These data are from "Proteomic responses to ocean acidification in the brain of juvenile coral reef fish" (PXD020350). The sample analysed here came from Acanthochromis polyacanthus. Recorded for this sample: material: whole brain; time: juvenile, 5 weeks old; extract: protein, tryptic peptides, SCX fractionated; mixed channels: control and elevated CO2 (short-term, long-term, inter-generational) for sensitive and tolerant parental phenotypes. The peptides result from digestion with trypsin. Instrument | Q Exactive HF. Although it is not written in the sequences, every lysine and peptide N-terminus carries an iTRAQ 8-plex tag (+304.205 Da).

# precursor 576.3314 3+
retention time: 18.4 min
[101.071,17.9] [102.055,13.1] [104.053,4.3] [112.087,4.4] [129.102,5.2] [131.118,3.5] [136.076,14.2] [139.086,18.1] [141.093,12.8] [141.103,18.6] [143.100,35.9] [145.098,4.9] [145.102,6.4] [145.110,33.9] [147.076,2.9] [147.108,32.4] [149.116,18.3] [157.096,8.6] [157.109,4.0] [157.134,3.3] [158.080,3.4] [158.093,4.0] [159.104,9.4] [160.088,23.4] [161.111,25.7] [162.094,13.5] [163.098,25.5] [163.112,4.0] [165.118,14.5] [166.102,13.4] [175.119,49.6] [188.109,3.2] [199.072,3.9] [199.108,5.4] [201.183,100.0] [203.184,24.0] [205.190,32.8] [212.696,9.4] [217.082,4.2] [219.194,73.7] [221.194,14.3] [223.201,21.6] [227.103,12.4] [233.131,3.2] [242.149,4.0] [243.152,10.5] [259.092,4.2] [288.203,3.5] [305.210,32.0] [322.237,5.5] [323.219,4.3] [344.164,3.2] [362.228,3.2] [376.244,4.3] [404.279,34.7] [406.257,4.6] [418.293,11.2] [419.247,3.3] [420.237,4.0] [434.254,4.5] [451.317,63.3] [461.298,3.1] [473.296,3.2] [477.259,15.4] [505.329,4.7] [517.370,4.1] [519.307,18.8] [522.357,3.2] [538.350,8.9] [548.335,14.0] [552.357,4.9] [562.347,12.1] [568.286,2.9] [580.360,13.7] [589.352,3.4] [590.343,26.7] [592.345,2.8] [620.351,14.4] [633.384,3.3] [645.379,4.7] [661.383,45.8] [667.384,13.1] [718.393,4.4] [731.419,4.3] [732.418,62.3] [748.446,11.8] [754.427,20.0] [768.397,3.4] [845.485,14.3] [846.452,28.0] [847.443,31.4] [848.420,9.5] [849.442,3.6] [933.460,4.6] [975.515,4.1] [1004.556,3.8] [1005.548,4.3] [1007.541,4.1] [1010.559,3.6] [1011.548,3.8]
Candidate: VDAAALQSSEK, very high
Modified residues: only the fixed ones; Molecular formula: C60[13C]14H127N19[15N]2O25; Theoretical neutral mass: 1725.9722 Da; Mass error: +0.1 ppm; Bond coverage: 9 of 10; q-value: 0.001; Source protein: Phenazine biosynthesis-like protein domain containing 2 (A0A3Q1FS95); Protein positions: 179-189; Taxon: Acanthochromis polyacanthus; Precursor neutral mass: 1725.972 Da
Identified fragments: 101.071 is immonium Q, 102.055 is immonium E, 305.210 is tag ion, 404.279 is b1, 451.317 is y1, 519.307 is b2, 562.347 is a3, 580.360 is y2, 590.343 is b3, 633.384 is a4, 661.383 is b4, 667.384 is y3, 732.418 is b5, 754.427 is y4